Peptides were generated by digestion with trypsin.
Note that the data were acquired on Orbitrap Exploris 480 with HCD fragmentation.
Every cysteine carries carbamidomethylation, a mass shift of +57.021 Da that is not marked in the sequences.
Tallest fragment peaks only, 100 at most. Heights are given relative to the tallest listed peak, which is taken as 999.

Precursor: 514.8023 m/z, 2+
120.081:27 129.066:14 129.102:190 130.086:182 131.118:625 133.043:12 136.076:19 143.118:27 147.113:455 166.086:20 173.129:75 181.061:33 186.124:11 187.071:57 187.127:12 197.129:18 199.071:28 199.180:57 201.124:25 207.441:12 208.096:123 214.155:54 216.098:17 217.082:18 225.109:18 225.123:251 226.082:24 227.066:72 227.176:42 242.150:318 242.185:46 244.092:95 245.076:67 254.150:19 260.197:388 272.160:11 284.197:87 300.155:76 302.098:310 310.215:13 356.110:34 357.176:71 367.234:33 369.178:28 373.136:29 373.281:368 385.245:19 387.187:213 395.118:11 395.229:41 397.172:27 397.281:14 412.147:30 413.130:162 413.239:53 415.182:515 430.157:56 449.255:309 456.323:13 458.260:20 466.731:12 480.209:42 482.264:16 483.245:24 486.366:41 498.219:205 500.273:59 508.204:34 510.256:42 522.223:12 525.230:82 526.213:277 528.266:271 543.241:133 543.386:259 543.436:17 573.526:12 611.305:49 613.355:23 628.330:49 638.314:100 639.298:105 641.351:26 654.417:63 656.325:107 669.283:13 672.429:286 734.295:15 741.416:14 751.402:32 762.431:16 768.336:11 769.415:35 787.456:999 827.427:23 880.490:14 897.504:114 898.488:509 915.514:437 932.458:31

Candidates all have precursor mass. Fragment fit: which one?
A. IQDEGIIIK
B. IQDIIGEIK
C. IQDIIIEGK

A
Matching the b and y ions to the spectrum gives 14 for A, 9 for B and 7 for C.

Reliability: almost certain
Identified fragments: y7 787.456, internal DEGI 415.182, y8-NH3 898.488, y1 147.113, y8 915.514, y2 260.197, y3 373.281, b2 242.150, internal DEG 302.098, y8-H2O^2+ 449.255, y6 672.429, b5-NH3 526.213, y5 543.386, b2-NH3 225.123, y1-H2O 129.102, y1-NH3 130.086, b5 543.241, y8-H2O 897.504, b6 656.325, b6-NH3 639.298, b6-H2O 638.314, internal QD 244.092, internal GII 284.197, b5-H2O 525.230, internal EGI 300.155, internal DE-H2O 227.066, b3 357.176, internal DE 245.076, y6-H2O 654.417, internal EG 187.071, internal II-CO 199.180, internal QDEG 430.157, a2 214.155, internal EGII 413.239, a6 628.330, y2-H2O 242.185, internal II 227.176, y4 486.366, b7 769.415, b7-H2O 751.402, internal QDE 373.136, y8^2+ 458.260, internal DE-CO 217.082, internal QD-CO 216.098, internal GIII 397.281, a7 741.416